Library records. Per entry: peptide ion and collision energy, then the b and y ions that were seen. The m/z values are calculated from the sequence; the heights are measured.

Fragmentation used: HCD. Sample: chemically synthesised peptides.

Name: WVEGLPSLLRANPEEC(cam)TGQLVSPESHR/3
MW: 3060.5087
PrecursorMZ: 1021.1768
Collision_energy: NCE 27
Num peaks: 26
175.119 16 y1
286.155 35 b2
312.178 3 y2
399.210 8 y3
415.198 14 b3
472.219 22 b4
585.303 27 b5
625.305 27 y5
712.337 49 y6
811.406 35 y7
863.397 8 y15(2+)
924.490 16 y8
926.457 11 b16(2+)
1033.987 3 y18(2+)
1052.548 5 y9
1069.520 5 b19(2+)
1090.529 5 y19(2+)
1109.570 16 y10
1190.587 3 y21(2+)
1210.617 5 y11
1239.114 100 y22(2+)
1324.167 14 y24(2+)
1336.737 11 b12
1370.648 5 y12
1388.688 27 y25(2+)
1499.691 3 y13

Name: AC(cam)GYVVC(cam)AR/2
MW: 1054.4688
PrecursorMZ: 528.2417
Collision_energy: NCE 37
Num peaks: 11
175.119 15 y1
232.075 29 b2
246.156 8 y2
289.096 18 b3
406.187 22 y3
505.255 53 y4
551.228 1 b5
604.324 56 y5
767.387 21 y6
824.408 100 y7
984.439 1 y8

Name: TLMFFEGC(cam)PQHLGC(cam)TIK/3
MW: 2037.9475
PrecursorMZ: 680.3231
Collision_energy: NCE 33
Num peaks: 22
147.113 15 y1
215.139 100 b2
260.197 9 y2
346.180 15 b3
361.245 6 y3
414.723 3 y7(2+)
521.275 5 y4
527.279 28 y9(2+)
578.297 29 y5
607.294 7 y10(2+)
635.805 23 y11(2+)
691.381 17 y6
700.326 22 y12(2+)
773.861 42 y13(2+)
828.440 25 y7
847.395 24 y14(2+)
912.915 16 y15(2+)
956.498 4 y8
1053.551 68 y9
1213.582 4 y10
1270.603 17 y11
1399.646 7 y12

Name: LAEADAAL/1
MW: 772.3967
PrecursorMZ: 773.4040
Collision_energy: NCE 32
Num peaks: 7
185.128 100 b2
203.139 15 y2
314.171 85 b3
385.208 35 b4
500.235 61 b5
571.272 64 b6
642.309 20 b7

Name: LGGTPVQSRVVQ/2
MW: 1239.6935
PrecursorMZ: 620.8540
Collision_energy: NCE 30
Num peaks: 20
147.076 14 y1
171.113 10 b2
228.134 12 b3
246.145 6 y2
329.182 19 b4
448.751 3 b9(2+)
456.767 52 y8(2+)
498.285 5 b10(2+)
501.314 2 y4
507.291 11 y9(2+)
547.819 2 b11(2+)
588.346 13 y5
716.405 25 y6
815.473 10 y7
896.495 3 b9
912.526 100 y8
995.563 5 b10
1070.595 4 y10
1094.632 8 b11
1127.617 5 y11

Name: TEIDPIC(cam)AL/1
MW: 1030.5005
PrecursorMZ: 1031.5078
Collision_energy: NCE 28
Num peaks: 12
231.098 17 b2
344.182 4 b3
363.170 33 y3
459.209 21 b4
476.254 2 y4
556.261 24 b5
573.307 100 y5
669.345 31 b6
688.333 21 y6
801.417 6 y7
829.376 24 b7
900.413 26 b8